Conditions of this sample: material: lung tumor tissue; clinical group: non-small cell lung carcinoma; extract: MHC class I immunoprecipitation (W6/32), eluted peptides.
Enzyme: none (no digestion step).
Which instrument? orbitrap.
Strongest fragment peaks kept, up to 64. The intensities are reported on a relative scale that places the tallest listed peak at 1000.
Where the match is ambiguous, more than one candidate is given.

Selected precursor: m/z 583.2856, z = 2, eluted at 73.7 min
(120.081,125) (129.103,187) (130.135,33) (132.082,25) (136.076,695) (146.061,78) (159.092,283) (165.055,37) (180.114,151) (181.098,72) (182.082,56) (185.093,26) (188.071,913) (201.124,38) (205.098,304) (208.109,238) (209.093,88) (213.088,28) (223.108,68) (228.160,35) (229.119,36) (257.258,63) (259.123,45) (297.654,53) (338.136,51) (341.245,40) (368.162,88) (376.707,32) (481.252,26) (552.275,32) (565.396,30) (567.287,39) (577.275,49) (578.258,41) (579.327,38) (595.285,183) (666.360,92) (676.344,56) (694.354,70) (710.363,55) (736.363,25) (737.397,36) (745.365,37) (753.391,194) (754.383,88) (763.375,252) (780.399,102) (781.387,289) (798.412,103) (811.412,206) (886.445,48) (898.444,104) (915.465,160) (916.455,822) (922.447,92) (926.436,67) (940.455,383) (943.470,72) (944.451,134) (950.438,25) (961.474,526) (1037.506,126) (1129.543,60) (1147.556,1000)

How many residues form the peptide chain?
It contains 9 residues.

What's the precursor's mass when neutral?
It comes to 1164.557 Da, via (m/z − 1.00728) × 2.

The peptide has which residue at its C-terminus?
Tryptophan, written W.

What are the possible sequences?
QPETRVSYW
Assignment confidence: near certain, 99%

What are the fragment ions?
  205.098 y1
  368.162 y2
  710.363 y5
  811.412 y6
  940.455 y7
  1037.506 y8
  798.412 b7
  961.474 b8
  922.447 y7-18
  208.109 b2-18
  209.093 b2-17
  338.136 b3-17
  595.285 b5-17
  297.654 b5-18(2+)
  694.354 b6-17
  780.399 b7-18
  781.387 b7-17
  943.470 b8-18
  944.451 b8-17
  136.076 imm(Y)
  159.092 imm(W)